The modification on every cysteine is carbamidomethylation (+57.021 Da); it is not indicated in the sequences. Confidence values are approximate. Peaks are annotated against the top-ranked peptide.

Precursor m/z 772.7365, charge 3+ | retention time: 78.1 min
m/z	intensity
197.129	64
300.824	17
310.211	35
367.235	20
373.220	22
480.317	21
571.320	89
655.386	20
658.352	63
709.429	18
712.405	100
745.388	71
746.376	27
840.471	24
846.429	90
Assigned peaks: y3 373.220, y5 571.320, y6 658.352, y7 745.388, y8 846.429, b4 367.235, b5 480.317, PV internal 197.129, IPV internal 310.211
Leading candidate: GIPVIVATQMLESMTSSPTPTR, 0.90
Modified residues: none | Formula: C99H170N26O33S2 | Precursor error: +0.5 ppm | Explained intensity: 70% | Bond coverage: 7 of 21 | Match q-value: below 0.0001 | Residues whose order the peaks leave open: G1-V4, V6-M14, P18-T19, P20-R22

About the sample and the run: Organism of origin: Caulobacter vibrioides. The sample: strain: NA1000 derivative; material: cells; extract: anti-FLAG co-immunoprecipitation after formaldehyde crosslinking. Protein digestion was performed with trypsin. Mass spectrometer Q Exactive Plus, fragmentation HCD.